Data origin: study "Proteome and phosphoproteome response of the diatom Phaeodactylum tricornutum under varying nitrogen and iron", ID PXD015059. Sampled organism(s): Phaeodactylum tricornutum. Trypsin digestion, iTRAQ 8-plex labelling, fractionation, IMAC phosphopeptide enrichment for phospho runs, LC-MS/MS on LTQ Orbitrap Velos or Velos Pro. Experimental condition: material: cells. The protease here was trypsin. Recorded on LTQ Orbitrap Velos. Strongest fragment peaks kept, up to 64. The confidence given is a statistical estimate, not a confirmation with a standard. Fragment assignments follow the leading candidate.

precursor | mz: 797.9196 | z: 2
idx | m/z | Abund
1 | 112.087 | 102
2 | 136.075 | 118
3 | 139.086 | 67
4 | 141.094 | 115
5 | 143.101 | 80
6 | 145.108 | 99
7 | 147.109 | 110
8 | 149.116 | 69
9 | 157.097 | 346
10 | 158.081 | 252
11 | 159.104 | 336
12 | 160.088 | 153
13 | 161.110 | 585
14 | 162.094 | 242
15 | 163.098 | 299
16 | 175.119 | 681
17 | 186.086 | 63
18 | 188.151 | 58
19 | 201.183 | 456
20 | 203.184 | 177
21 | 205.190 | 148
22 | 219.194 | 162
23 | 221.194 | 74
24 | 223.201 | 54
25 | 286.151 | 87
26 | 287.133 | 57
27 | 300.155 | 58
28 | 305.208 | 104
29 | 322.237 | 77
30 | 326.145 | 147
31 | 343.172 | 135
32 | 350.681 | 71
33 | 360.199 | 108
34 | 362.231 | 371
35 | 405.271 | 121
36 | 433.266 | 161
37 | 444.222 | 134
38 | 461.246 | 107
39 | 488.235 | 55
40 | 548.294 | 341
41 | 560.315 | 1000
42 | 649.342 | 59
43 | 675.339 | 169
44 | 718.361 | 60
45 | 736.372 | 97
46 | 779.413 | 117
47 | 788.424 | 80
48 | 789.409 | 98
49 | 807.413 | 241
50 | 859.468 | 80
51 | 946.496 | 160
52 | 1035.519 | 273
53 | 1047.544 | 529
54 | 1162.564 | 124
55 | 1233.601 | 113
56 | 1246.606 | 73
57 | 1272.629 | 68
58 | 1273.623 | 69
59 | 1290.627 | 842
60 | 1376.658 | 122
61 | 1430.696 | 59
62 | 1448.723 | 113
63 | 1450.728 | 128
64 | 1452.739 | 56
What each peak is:
m/z 175.119: y1+
m/z 360.199: y3+
m/z 461.246: y4+
m/z 560.315: y5+
m/z 675.339: y6+
m/z 788.424: y7+
m/z 859.468: y8+
m/z 946.496: y9+
m/z 1047.544: y10+
m/z 1162.564: y11+
m/z 1233.601: y12+
m/z 362.231: b1+
m/z 433.266: b2+
m/z 548.294: b3+
m/z 649.342: b4+
m/z 736.372: b5+
m/z 807.413: b6+
m/z 1035.519: b8+
m/z 286.151: y2-NH3+
m/z 343.172: y3-NH3+
m/z 444.222: y4-NH3+
m/z 718.361: b5-H2O+
m/z 405.271: a2+
m/z 779.413: a6+
m/z 789.409: prec-NH3++
m/z 186.086: GQ internal
m/z 287.133: TGQ internal
m/z 300.155: AID internal
m/z 112.087: Imm-R-NH3
Match: [+304.2054]-GADTSAIDVTGQR
Est. probability: 0.99
PTMs: an iTRAQ 8-plex tag on the N-terminus
Molecular formula: C58[13C]7H111N20[15N]O25
Theoretical neutral mass: 1593.8265 Da
Error: -1.2 ppm
Bonds covered: 11 of 12
Source protein: DNA damage-binding protein 1 (PHATRDRAFT_17408, B7FP73)
Organism: Phaeodactylum tricornutum
Neutral mass: 1593.825 Da
Order not fixed by the main ion series: G11-Q12